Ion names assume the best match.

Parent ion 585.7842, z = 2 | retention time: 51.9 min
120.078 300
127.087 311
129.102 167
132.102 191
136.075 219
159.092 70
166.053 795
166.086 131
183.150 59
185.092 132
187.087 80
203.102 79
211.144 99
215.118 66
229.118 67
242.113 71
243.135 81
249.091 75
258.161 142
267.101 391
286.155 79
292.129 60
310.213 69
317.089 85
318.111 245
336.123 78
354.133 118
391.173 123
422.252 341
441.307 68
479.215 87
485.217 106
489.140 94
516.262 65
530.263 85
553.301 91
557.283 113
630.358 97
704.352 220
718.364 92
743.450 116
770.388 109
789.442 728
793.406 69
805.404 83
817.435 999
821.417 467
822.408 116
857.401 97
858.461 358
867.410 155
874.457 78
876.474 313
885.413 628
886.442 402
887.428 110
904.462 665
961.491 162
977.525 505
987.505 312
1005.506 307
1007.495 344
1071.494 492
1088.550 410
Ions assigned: y(1) +M[+15.9949] = 166.053, y(2) +T = 267.101, y(3) +S = 354.133, y(6) +RFL = 770.388, y(7) +D = 885.413, y(8) +W = 1071.494, b(2) +VW = 286.155, b(4) +DR = 557.283, b(5) +F = 704.352, b(6) +L = 817.435, b(7) +S = 904.462, y(2)-CH4SO = 203.102, y(2)-H2O = 249.091, y(3)-H2O = 336.123, y(7)-CH4SO = 821.417, y(7)-H2O = 867.410, y(8)-CH4SO = 1007.495, b(8)-H2O = 987.505, a(2) = 258.161, a(6) = 789.442, a(7) = 876.474, immonium W = 159.092
Interpretation: VWDRFLSTM[+15.9949] (0.99)
PTMs: oxidation on M9 | Molecular formula: C53H79N13O15S | Theoretical neutral mass: 1169.5539 Da | Error: -0.1 ppm | Bond coverage: 8 of 8 | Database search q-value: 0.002 | From protein: E3 ubiquitin-protein ligase UBR4 (UBR4, Q5T4S7) | Measured neutral mass: 1169.554 Da

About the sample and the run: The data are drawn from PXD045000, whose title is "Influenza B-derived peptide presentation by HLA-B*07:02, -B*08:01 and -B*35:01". Source species: Homo sapiens. Sample conditions: strain: C1R.B*07:02; material: B-lymphoblastoid cells; genotype: transfected with HLA-B*07:02; treatment: uninfected; extract: HLA class I peptides immunopurified with W6/32 antibody; fraction: pool 8. Enzyme field: none; sample not digested. These spectra were measured on Q Exactive.